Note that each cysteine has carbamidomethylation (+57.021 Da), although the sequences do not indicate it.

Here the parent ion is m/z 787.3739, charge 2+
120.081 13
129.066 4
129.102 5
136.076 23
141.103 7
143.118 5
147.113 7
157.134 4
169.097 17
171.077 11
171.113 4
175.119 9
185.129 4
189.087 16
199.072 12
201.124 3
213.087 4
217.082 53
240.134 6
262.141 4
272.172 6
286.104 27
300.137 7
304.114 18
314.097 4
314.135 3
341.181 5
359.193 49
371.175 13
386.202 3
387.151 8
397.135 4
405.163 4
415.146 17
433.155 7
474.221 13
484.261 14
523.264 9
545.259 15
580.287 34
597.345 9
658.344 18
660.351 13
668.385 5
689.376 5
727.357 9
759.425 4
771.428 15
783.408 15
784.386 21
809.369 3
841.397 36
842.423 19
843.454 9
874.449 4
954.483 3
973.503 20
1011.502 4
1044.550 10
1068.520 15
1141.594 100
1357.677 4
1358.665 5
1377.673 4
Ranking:
- TDSEPAMALLADPDK 0.99
Modifications: none; Molecular formula: C66H108N16O26S; Theoretical neutral mass: 1572.7341 Da; Mass error: -0.6 ppm; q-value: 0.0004; Protein: 26S proteasome regulatory subunit RPN1 (SMACR_04798, A0A8S9A7L0); Residues whose order the peaks leave open: T1-D2, M7-A8
Peak labels:
- y1, 147.113
- y2, 262.141
- y3, 359.193
- y4, 474.221
- y5, 545.259
- y6, 658.344
- y7, 771.428
- y9, 973.503
- y10, 1044.550
- y11, 1141.594
- y13, 1357.677
- b2, 217.082
- b3, 304.114
- b4, 433.155
- y1-18, 129.102
- y3-18, 341.181
- b2-18, 199.072
- b3-18, 286.104
- b4-18, 415.146
- a2, 189.087
- a4, 405.163
- internal PA-28, 141.103
- internal AL-28, 157.134
- internal PA, 169.097
- internal AL, 185.129
- internal DP, 213.087
- internal PAM, 300.137
- internal SEP, 314.135
- internal PAMA, 371.175
- internal PAMAL, 484.261
- internal PAMALL, 597.345

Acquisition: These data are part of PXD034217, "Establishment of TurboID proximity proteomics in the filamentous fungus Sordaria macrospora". Sample organism: Sordaria macrospora. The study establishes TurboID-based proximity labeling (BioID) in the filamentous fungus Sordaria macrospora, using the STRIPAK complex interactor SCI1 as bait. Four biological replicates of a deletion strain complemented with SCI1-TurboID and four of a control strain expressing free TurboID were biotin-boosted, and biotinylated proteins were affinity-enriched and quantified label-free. Sample details: material: mycelium; medium: Sordaria Westergaard's medium with 50 nM biotin and 40 mg/L arginine; time: 4 days growth; treatment: biotin boost 10 µM, 30 min; extract: biotin affinity purification (Strep-Tactin). Protein cleavage by trypsin. Instrument of acquisition: Q Exactive HF. Note that fragments of known charge are reported as if singly charged.